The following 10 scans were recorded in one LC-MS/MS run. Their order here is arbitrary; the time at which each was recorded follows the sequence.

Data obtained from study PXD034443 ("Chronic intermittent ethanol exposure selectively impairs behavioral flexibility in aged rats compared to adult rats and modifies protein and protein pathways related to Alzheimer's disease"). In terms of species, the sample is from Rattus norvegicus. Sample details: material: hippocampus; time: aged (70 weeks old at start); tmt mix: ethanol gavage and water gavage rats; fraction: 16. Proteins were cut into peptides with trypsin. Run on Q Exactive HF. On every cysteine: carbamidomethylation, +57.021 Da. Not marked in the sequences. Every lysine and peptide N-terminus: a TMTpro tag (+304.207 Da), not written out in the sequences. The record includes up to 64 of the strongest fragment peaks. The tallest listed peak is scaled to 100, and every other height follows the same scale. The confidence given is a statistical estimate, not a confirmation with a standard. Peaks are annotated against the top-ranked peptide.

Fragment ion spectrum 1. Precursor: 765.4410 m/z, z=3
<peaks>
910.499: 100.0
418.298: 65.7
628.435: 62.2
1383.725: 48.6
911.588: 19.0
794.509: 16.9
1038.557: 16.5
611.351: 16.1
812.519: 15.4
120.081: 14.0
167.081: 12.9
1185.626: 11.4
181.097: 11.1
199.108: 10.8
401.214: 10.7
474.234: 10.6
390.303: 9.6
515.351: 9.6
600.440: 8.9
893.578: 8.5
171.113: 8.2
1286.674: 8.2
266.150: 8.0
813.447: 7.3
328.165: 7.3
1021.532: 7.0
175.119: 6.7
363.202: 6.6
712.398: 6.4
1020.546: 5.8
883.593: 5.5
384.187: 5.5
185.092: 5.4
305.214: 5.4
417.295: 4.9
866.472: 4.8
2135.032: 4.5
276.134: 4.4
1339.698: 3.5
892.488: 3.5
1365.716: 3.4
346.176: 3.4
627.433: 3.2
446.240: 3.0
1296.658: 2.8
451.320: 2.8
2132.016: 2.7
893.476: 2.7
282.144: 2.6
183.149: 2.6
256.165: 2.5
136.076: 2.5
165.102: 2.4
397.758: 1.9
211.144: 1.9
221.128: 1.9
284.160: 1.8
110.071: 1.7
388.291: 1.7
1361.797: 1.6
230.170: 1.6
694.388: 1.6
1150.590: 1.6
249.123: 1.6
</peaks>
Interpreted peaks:
- 175.119: y1 +R
- 401.214: y3 +PE
- 611.351: y5 +PI
- 712.398: y6 +T
- 813.447: y7 +T
- 910.499: y8 +P
- 1038.557: y9 +Q
- 1185.626: y10 +F
- 1286.674: y11 +T
- 1383.725: y12 +P
- 418.298: b1 +I
- 515.351: b2 +P
- 628.435: b3 +I
- 812.519: b5 +PS
- 911.588: b6 +V
- 384.187: y3-17
- 694.388: y6-18
- 892.488: y8-18
- 893.476: y8-17
- 1020.546: y9-18
- 1021.532: y9-17
- 1365.716: y12-18
- 794.509: b5-18
- 893.578: b6-18
- 390.303: a1
- 600.440: a3
- 883.593: a6
- 167.081: int. PS-18
- 171.113: int. PT-28
- 181.097: int. PT-18
- 183.149: int. PI-28
- 185.092: int. PS
- 199.108: int. PT
- 211.144: int. PI
- 221.128: int. TF-28
- 249.123: int. TF
- 266.150: int. PSV-18
- 276.134: int. FQ
- 284.160: int. PSV
- 328.165: int. PTF-18
- 346.176: int. PTF
- 474.234: int. PTFQ
- 120.081: F immonium
- 305.214: cleaved tag
Assignment: IPIPSVPTFQPTTPIPER (confidence 99%)
Recorded at 93.0 min

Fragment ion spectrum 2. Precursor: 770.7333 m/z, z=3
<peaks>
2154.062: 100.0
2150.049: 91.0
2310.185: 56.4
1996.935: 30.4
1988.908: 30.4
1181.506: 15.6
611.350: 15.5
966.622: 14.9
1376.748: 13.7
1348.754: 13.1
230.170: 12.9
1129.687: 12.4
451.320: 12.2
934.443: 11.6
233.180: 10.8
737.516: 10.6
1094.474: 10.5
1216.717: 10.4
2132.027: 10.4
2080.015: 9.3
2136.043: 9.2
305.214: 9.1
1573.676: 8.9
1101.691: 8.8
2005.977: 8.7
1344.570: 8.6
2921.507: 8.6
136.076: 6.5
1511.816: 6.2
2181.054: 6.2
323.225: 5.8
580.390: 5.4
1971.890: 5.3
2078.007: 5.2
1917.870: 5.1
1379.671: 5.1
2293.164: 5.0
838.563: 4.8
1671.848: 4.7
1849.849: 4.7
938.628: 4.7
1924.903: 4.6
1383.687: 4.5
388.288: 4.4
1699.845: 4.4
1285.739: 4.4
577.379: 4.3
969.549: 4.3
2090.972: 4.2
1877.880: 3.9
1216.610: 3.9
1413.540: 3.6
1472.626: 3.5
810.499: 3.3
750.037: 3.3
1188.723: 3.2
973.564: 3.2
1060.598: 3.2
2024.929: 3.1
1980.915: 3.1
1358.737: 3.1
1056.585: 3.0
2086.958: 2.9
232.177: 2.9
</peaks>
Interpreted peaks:
- 451.320: y1 +K
- 611.350: y2 +C
- 934.443: y4 +YC
- 1094.474: y5 +C
- 1181.506: y6 +S
- 1344.570: y7 +Y
- 1472.626: y8 +Q
- 1573.676: y9 +T
- 737.516: b1 +K
- 838.563: b2 +T
- 966.622: b3 +Q
- 1129.687: b4 +Y
- 1216.717: b5 +S
- 1376.748: b6 +C
- 1699.845: b8 +YC
- 1358.737: b6-18
- 938.628: a3
- 1101.691: a4
- 1188.723: a5
- 1348.754: a6
- 1671.848: a8
- 2310.185: precursor
- 136.076: Y immonium
- 305.214: cleaved tag
Assignment: KTQYSCYCCK (confidence 99%)
Recorded at 36.5 min

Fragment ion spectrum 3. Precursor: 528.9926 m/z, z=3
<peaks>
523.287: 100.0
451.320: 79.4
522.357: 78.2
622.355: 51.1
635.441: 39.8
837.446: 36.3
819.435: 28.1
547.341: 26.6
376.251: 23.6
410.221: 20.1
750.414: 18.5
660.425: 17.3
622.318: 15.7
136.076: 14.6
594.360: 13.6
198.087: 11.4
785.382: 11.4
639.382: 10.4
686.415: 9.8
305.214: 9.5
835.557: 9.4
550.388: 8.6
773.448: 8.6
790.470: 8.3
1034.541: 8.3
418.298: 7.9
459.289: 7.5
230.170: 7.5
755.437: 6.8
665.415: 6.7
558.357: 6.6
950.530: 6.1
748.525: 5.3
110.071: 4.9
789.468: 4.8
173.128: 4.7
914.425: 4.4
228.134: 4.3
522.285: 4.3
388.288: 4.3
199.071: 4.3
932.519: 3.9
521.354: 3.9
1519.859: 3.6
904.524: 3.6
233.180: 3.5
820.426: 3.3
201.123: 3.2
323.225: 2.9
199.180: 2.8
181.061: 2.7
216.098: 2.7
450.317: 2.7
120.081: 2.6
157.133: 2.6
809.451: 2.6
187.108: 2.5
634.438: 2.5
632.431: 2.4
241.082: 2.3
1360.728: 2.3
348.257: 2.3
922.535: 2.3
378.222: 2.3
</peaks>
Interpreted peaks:
- 451.320: y1 +K
- 522.357: y2 +A
- 635.441: y3 +L
- 748.525: y4 +L
- 835.557: y5 +S
- 376.251: b1 +A
- 523.287: b2 +M(ox)
- 622.355: b3 +V
- 750.414: b4 +Q
- 837.446: b5 +S
- 950.530: b6 +L
- 459.289: b2-64
- 558.357: b3-64
- 686.415: b4-64
- 773.448: b5-64
- 819.435: b5-18
- 820.426: b5-17
- 932.519: b6-18
- 348.257: a1
- 594.360: a3
- 809.451: a5
- 922.535: a6
- 173.128: int. SL-28
- 198.087: int. QS-18
- 201.123: int. SL
- 216.098: int. QS
- 228.134: int. VQ
- 305.214: cleaved tag
Assignment: AM(ox)VQSLLAK (confidence 99%)
Recorded at 64.9 min

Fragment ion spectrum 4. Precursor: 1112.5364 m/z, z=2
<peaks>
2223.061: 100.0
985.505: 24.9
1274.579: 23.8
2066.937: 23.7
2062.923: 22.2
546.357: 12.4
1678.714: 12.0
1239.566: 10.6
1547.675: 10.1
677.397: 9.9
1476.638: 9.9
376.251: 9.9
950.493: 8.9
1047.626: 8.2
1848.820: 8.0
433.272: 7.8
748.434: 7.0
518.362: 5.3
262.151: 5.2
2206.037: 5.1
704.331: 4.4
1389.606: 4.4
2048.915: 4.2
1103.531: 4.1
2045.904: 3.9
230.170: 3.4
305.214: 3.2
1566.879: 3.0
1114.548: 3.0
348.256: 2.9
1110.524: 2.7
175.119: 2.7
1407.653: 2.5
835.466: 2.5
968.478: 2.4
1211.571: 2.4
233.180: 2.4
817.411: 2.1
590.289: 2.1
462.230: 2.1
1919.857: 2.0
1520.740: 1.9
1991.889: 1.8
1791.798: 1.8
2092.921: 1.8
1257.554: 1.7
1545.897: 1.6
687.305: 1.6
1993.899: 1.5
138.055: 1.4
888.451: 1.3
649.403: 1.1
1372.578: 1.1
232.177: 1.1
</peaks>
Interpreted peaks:
- 175.119: y1 +R
- 262.151: y2 +S
- 462.230: y4 +AE
- 590.289: y5 +Q
- 704.331: y6 +N
- 817.411: y7 +L
- 888.451: y8 +A
- 985.505: y9 +P
- 1114.548: y10 +E
- 1274.579: y11 +C
- 1389.606: y12 +D
- 1476.638: y13 +S
- 1547.675: y14 +A
- 1678.714: y15 +M
- 1791.798: y16 +I
- 1848.820: y17 +G
- 376.251: b1 +A
- 433.272: b2 +G
- 546.357: b3 +I
- 677.397: b4 +M
- 748.434: b5 +A
- 835.466: b6 +S
- 950.493: b7 +D
- 1110.524: b8 +C
- 1239.566: b9 +E
- 1407.653: b11 +PA
- 1520.740: b12 +L
- 687.305: y6-17
- 968.478: y9-17
- 1257.554: y11-17
- 1372.578: y12-17
- 348.256: a1
- 518.362: a3
- 649.403: a4
- 1211.571: a9
- 1103.531: precursor-18^2+
- 305.214: cleaved tag
Assignment: AGIMASDCEPALNQAESR (confidence 99%)
Recorded at 55.3 min

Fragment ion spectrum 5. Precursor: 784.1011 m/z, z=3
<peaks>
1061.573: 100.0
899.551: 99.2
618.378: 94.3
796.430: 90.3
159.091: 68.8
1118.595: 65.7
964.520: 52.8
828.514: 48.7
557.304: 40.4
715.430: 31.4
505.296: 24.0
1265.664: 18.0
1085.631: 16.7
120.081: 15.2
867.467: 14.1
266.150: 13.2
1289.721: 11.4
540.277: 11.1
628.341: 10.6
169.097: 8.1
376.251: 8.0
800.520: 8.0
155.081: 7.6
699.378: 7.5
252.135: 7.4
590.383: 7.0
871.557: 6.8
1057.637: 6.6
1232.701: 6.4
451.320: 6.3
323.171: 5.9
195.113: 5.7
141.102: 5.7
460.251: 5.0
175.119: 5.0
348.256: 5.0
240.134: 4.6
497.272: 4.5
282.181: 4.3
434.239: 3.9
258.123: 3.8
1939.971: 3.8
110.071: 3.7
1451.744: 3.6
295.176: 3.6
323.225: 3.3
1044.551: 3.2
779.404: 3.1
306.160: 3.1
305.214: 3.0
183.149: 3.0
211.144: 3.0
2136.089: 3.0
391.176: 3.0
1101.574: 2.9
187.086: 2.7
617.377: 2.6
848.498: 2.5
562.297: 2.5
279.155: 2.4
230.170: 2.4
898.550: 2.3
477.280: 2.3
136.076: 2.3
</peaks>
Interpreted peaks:
- 175.119: y1 +R
- 460.251: y4 +PST
- 557.304: y5 +P
- 279.155: y5^2+
- 628.341: y6 +A
- 699.378: y7 +A
- 796.430: y8 +P
- 867.467: y9 +A
- 434.239: y9^2+
- 964.520: y10 +P
- 1061.573: y11 +P
- 1118.595: y12 +G
- 1265.664: y13 +F
- 1451.744: y14 +W
- 376.251: b1 +A
- 505.296: b2 +E
- 618.378: b3 +L
- 715.430: b4 +P
- 828.514: b5 +L
- 899.551: b6 +A
- 1085.631: b7 +W
- 1232.701: b8 +F
- 1289.721: b9 +G
- 540.277: y5-17
- 306.160: y6-17^2+
- 779.404: y8-17
- 1044.551: y11-17
- 1101.574: y12-17
- 348.256: a1
- 590.383: a3
- 800.520: a5
- 871.557: a6
- 1057.637: a7
- 141.102: int. PA-28
- 155.081: int. GP
- 169.097: int. PA
- 183.149: int. LP-28
- 195.113: int. PP
- 211.144: int. LP
- 240.134: int. APA
- 252.135: int. GPP
- 258.123: int. AW
- 266.150: int. PPA
- 282.181: int. PLA
- 323.171: int. GPPA
- 391.176: int. WFG
- 120.081: F immonium
- 159.091: W immonium
- 305.214: cleaved tag
Assignment: AELPLAWFGPPAPAAPPSTR (confidence 99%)
Recorded at 95.8 min

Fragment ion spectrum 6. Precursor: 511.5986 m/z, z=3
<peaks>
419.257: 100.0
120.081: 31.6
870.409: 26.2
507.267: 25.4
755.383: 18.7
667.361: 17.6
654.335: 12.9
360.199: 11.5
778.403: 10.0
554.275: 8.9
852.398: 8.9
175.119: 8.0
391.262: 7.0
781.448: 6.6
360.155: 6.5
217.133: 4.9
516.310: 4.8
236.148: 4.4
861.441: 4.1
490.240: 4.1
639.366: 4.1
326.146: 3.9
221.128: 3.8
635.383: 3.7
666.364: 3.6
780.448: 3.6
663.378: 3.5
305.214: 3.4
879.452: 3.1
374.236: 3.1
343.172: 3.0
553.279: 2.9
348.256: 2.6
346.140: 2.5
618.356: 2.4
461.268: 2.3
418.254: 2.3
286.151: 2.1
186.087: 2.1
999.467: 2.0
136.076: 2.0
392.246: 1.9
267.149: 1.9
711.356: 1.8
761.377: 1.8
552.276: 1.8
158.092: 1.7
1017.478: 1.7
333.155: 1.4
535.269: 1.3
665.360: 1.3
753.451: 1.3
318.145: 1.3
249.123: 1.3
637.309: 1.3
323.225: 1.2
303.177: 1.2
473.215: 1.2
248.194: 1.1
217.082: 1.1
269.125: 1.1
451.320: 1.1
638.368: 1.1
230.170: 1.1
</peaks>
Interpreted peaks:
- 175.119: y1 +R
- 303.177: y2 +Q
- 360.199: y3 +G
- 507.267: y4 +F
- 654.335: y5 +F
- 755.383: y6 +T
- 870.409: y7 +D
- 1017.478: y8 +F
- 419.257: b1 +N
- 516.310: b2 +P
- 663.378: b3 +F
- 778.403: b4 +D
- 879.452: b5 +T
- 158.092: y1-17
- 286.151: y2-17
- 343.172: y3-17
- 490.240: y4-17
- 637.309: y5-17
- 852.398: y7-18
- 999.467: y8-18
- 761.377: b4-17
- 861.441: b5-18
- 391.262: a1
- 635.383: a3
- 186.087: int. GQ
- 217.082: int. DT
- 221.128: int. TF-28
- 249.123: int. TF
- 333.155: int. FGQ
- 360.155: int. PFD
- 120.081: F immonium
- 305.214: cleaved tag
Assignment: NPFDTFFGQR (confidence 99%)
Recorded at 84.2 min

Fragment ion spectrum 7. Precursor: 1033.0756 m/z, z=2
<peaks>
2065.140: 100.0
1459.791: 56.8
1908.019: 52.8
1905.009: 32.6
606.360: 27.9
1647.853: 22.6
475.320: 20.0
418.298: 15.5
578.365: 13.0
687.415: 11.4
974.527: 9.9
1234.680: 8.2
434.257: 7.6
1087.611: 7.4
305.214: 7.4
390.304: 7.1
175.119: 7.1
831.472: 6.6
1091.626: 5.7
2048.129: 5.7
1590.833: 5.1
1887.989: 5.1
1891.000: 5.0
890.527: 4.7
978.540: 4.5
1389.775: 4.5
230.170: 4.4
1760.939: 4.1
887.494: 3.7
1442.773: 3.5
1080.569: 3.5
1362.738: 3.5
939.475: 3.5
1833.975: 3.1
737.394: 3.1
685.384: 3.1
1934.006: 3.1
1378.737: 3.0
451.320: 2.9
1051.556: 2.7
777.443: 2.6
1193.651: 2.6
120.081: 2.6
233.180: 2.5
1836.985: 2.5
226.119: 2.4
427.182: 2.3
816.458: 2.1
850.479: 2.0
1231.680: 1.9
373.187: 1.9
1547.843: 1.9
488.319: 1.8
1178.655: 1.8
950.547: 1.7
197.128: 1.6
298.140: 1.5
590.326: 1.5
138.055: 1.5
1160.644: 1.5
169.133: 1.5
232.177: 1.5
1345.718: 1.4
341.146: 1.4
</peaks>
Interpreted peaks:
- 175.119: y1 +R
- 488.319: y4 +SLL
- 687.415: y6 +AQ
- 816.458: y7 +E
- 887.494: y8 +A
- 974.527: y9 +S
- 1087.611: y10 +L
- 1234.680: y11 +F
- 1362.738: y12 +Q
- 1459.791: y13 +P
- 1590.833: y14 +M
- 1647.853: y15 +G
- 418.298: b1 +L
- 475.320: b2 +G
- 606.360: b3 +M
- 831.472: b5 +PQ
- 978.540: b6 +F
- 1091.626: b7 +L
- 1178.655: b8 +S
- 1378.737: b10 +AE
- 1345.718: y12-17
- 1442.773: y13-17
- 1160.644: b8-18
- 1231.680: b9-18
- 390.304: a1
- 578.365: a3
- 950.547: a6
- 2065.140: precursor
- 226.119: int. PQ
- 373.187: int. PQF
- 120.081: F immonium
- 305.214: cleaved tag
Assignment: LGMPQFLSAEAQSLLR (confidence 99%)
Recorded at 99.8 min

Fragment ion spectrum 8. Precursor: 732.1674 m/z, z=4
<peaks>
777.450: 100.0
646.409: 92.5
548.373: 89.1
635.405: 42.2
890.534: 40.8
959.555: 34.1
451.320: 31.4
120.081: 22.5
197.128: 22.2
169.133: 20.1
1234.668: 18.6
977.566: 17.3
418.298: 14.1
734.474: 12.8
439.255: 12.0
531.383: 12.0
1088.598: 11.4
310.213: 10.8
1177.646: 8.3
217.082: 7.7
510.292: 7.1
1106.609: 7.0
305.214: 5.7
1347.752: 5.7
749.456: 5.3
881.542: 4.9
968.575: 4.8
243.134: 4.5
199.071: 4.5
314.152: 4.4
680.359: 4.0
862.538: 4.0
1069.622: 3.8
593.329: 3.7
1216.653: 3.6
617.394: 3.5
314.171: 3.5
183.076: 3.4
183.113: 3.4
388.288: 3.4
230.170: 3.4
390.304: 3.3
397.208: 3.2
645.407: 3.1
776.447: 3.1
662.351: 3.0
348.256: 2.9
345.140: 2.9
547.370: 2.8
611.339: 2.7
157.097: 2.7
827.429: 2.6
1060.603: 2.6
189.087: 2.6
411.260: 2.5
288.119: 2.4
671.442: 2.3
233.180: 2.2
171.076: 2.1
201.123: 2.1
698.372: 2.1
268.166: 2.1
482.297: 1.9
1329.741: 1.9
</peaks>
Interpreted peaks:
- 451.320: y1 +K
- 548.373: y2 +P
- 635.405: y3 +S
- 734.474: y4 +V
- 881.542: y5 +F
- 968.575: y6 +S
- 1069.622: y7 +T
- 418.298: b1 +L
- 531.383: b2 +I
- 646.409: b3 +D
- 777.450: b4 +M
- 890.534: b5 +L
- 977.566: b6 +S
- 1106.609: b7 +E
- 1177.646: b8 +A
- 1234.668: b9 +G
- 1347.752: b10 +L
- 617.394: y3-18
- 959.555: b6-18
- 1088.598: b7-18
- 1216.653: b9-18
- 1329.741: b10-18
- 390.304: a1
- 749.456: a4
- 862.538: a5
- 169.133: int. PV-28
- 171.076: int. TS-18
- 183.113: int. LS-18
- 189.087: int. TS
- 197.128: int. PV
- 199.071: int. SE-18
- 201.123: int. LS
- 217.082: int. SE
- 243.134: int. IE
- 268.166: int. GLP
- 288.119: int. SEA
- 310.213: int. LPV
- 314.171: int. IEA
- 345.140: int. SEAG
- 439.255: int. PVIE
- 510.292: int. PVIEA
- 611.339: int. PVIEAT
- 120.081: F immonium
- 305.214: cleaved tag
Assignment: LIDMLSEAGLPVIEATSFVSPK (confidence 99%)
Recorded at 106.4 min

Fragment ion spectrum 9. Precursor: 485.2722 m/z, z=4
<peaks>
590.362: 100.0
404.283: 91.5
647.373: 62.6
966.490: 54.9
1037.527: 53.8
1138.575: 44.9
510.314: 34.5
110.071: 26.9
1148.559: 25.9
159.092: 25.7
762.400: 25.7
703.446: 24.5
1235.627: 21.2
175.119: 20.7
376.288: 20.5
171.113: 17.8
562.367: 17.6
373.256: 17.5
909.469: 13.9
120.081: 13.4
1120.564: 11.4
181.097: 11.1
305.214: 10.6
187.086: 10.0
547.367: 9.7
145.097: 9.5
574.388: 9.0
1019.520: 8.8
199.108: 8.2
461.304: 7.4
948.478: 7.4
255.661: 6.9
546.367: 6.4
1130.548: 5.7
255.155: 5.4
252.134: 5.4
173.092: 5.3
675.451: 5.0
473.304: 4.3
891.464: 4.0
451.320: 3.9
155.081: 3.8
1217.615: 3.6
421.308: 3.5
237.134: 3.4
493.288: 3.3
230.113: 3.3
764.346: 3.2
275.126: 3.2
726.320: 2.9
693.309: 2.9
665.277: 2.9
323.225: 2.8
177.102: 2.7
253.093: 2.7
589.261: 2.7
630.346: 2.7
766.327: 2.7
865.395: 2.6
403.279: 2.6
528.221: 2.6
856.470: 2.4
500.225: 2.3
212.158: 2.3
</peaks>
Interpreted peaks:
- 175.119: y1 +R
- 373.256: y3 +VV
- 510.314: y4 +H
- 255.661: y4^2+
- 647.373: y5 +H
- 762.400: y6 +D
- 909.469: y7 +F
- 966.490: y8 +G
- 1037.527: y9 +A
- 1138.575: y10 +T
- 1235.627: y11 +P
- 404.283: b1 +V
- 590.362: b2 +W
- 703.446: b3 +L
- 493.288: y4-17
- 630.346: y5-17
- 891.464: y7-18
- 948.478: y8-18
- 1019.520: y9-18
- 1120.564: y10-18
- 1217.615: y11-18
- 376.288: a1
- 562.367: a2
- 675.451: a3
- 145.097: int. TA-28
- 155.081: int. TA-18
- 171.113: int. PT-28
- 173.092: int. TA
- 181.097: int. PT-18
- 199.108: int. PT
- 230.113: int. TAG
- 237.134: int. HV
- 253.093: int. DH
- 275.126: int. HH
- 589.261: int. PTAGFD
- 110.071: H immonium
- 120.081: F immonium
- 159.092: W immonium
- 305.214: cleaved tag
Assignment: VWLPTAGFDHHVVR (confidence 99%)
Recorded at 60.8 min

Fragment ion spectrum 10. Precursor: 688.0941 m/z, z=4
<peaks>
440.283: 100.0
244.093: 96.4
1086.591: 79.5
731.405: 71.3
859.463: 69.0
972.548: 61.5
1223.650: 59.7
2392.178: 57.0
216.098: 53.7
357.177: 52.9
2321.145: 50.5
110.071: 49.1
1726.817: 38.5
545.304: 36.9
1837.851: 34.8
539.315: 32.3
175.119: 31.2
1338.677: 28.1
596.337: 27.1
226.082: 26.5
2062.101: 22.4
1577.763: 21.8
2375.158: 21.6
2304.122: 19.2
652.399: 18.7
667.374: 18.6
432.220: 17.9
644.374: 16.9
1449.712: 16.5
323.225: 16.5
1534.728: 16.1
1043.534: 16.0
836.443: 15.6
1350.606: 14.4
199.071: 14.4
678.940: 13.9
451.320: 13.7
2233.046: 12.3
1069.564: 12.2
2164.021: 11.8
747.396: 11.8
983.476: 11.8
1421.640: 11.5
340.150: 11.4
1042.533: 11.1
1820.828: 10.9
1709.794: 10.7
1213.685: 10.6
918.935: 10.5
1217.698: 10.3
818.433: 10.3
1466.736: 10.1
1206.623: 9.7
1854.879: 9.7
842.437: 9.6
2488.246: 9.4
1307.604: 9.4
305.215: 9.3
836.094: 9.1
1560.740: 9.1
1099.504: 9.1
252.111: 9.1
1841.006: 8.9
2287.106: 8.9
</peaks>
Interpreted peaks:
- 175.119: y1 +R
- 432.220: y3 +QE
- 545.304: y4 +L
- 644.374: y5 +V
- 731.405: y6 +S
- 859.463: y7 +Q
- 972.548: y8 +L
- 1086.591: y9 +N
- 1223.650: y10 +H
- 1338.677: y11 +D
- 1466.736: y12 +Q
- 1726.817: y14 +ME
- 1854.879: y15 +Q
- 842.437: y7-17
- 1069.564: y9-17
- 1206.623: y10-17
- 1449.712: y12-17
- 1577.763: y13-18
- 1709.794: y14-17
- 1837.851: y15-17
- 918.935: y15-18^2+
- 216.098: int. QS
- 244.093: int. QD
- 252.111: int. HN
- 110.071: H immonium
- 305.215: cleaved tag
Assignment: NELAYQMEQDHNLQSVLQER (confidence 99%)
Recorded at 55.9 min